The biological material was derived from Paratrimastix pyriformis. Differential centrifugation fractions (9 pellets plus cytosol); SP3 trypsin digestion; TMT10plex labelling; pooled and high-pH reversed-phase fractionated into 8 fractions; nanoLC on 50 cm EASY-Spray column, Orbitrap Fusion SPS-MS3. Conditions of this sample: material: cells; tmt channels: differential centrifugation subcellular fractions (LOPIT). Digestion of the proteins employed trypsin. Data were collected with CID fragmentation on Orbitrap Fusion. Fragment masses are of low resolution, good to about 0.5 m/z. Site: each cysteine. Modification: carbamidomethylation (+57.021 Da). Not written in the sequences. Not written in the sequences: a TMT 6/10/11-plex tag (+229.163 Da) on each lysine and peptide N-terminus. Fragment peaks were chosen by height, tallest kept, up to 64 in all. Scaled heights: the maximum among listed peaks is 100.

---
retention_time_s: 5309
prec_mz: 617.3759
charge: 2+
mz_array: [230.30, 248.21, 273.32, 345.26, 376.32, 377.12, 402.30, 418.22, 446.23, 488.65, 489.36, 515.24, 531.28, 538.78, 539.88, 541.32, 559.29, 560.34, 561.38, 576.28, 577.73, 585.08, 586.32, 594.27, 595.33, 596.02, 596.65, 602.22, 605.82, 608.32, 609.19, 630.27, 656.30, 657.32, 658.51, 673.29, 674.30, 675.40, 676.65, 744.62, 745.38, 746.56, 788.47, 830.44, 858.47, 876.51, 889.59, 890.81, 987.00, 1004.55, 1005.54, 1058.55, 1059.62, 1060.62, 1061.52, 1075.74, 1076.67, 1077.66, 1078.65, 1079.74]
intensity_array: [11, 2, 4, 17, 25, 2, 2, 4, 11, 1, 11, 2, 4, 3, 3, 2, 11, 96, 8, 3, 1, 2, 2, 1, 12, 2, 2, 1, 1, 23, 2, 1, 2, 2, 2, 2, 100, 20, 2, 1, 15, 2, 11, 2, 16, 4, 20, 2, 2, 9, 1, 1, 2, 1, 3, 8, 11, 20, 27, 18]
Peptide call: DTLDALK
P(correct): 99%
Lower-ranked matches: none
Modified residues: only the fixed ones
Theoretical neutral mass: 1232.7382 Da
Precursor mass error: -0.8 ppm
Explained intensity: 68%
Backbone bonds with an ion: 6 of 6
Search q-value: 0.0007
Residues whose order the peaks leave open: none
Ions assigned:
674.30 → b4
560.34 → y3
376.32 → y1
608.32 → parent-H2O(2+)
889.59 → y6
675.40 → y4
345.26 → b1
858.47 → b6
745.38 → b5
559.29 → b3
446.23 → b2
788.47 → y5
489.36 → y2
561.38 → y3 13C
418.22 → a2
531.28 → a3
746.56 → b5 13C
377.12 → y1 13C